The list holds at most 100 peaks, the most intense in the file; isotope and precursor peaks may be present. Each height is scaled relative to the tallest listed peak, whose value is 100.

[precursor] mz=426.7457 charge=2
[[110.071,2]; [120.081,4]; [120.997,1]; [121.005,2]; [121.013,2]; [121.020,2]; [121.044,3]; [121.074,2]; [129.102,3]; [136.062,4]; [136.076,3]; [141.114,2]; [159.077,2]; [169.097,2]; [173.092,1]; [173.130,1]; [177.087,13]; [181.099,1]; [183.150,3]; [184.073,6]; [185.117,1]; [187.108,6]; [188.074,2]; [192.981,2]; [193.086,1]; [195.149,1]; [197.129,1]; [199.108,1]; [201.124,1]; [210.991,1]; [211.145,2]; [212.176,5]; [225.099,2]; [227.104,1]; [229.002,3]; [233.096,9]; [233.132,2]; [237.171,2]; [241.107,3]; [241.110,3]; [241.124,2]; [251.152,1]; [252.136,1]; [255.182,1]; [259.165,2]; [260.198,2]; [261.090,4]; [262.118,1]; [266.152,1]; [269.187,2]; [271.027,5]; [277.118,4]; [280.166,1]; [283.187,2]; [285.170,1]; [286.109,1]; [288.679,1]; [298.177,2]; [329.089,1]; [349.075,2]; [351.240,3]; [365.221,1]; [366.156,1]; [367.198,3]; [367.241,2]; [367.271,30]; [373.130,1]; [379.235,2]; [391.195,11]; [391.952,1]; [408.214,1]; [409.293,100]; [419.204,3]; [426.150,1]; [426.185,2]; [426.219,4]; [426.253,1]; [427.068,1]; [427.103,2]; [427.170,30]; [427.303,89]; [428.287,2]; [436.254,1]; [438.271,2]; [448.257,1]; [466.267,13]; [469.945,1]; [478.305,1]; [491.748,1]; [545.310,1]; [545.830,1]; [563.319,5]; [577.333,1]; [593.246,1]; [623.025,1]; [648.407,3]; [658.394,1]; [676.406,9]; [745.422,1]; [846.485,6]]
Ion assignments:
177.09	y2+ +SA
197.13	b2+ +VP
298.18	b3+ +T
466.27	b5+ +PA
563.32	b6+ +P
676.41	b7+ +I
159.08	y2-H2O+
280.17	b3-H2O+
448.26	b5-H2O+
545.31	b6-H2O+
658.39	b7-H2O+
745.42	b8-H2O+
438.27	a5+
648.41	a7+
Hits:
1) VPTPAPISA	98%
Modifications: none; Calculated mass: 851.4753 Da; Explained intensity: 11%; Backbone bonds with an ion: 5 of 8; Neutral mass: 851.477 Da

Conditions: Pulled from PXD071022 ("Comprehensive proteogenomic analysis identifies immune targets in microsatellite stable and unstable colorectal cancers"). Source organism: Homo sapiens. Recorded for this sample: material: primary tumor tissue (colon); clinical group: colorectal adenocarcinoma; extract: HLA class I peptides (W6/32 immunoprecipitation). There was no protease digestion in this experiment. Data acquired on Orbitrap Ascend.